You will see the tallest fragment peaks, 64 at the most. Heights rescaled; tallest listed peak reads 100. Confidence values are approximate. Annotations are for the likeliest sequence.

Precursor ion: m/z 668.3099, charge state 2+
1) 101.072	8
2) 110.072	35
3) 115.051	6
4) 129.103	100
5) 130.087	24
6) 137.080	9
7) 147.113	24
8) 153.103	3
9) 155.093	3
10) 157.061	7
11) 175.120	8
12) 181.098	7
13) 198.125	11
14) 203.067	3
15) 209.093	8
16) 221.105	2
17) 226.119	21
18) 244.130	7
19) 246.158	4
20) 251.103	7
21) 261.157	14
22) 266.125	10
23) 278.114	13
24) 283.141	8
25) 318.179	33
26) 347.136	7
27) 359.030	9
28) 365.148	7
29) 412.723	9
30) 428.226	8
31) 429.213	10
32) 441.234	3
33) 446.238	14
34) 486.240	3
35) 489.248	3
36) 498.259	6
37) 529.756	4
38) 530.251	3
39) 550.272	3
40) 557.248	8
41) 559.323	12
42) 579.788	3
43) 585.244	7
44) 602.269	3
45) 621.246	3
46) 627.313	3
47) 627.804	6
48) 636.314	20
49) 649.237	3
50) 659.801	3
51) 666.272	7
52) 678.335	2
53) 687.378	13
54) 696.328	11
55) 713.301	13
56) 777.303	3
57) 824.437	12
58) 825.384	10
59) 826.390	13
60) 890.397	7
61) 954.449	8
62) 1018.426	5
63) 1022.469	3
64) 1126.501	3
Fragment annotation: 101.072 is imm(Q) | 110.072 is imm(H) | 115.051 is b2 | 129.103 is y1-H2O | 130.087 is y1-NH3 | 147.113 is y1 | 244.130 is y2-NH3 | 251.103 is internal YS | 261.157 is y2 | 266.125 is internal HQ | 278.114 is b3 | 318.179 is y3 | 347.136 is b4-H2O | 365.148 is b4 | 412.723 is y7++ | 428.226 is y4-H2O | 429.213 is y4-NH3 | 446.238 is y4 | 486.240 is y8++ | 529.756 is y9++ | 559.323 is y5 | 585.244 is b6-CH4SO | 621.246 is a6 | 636.314 is precursor-CH4SO++ | 649.237 is b6 | 659.801 is precursor-NH3++ | 687.378 is y6 | 713.301 is b7-CH4SO | 777.303 is b7 | 824.437 is y7 | 826.390 is b8-CH4SO | 890.397 is b8 | 954.449 is y8-NH3
Rank 1: GGYSM(ox)HQLQGNK [99%]
Modified residues: oxidation on M5
Formula: C55H86N18O19S
Intensity explained: 71%
Bond coverage: 10 of 11
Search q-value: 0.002
Protein: Arf-GAP with SH3 domain, ANK repeat and PH domain-containing protein 1 (ASAP1, Q9ULH1)
Organism: Homo sapiens
Observed mass: 1334.605 Da
Specificity: one end was not made by the enzyme
Order taken from the database: none

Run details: Sample organism: Homo sapiens. Experimental condition: strain: HEK293T; material: mitochondrial lysate pull-down; treatment: bait: TRAP1 E115A/R402A (low ATPase). Proteolytic enzyme: trypsin. MS instrument: Q Exactive | fragmentation: HCD.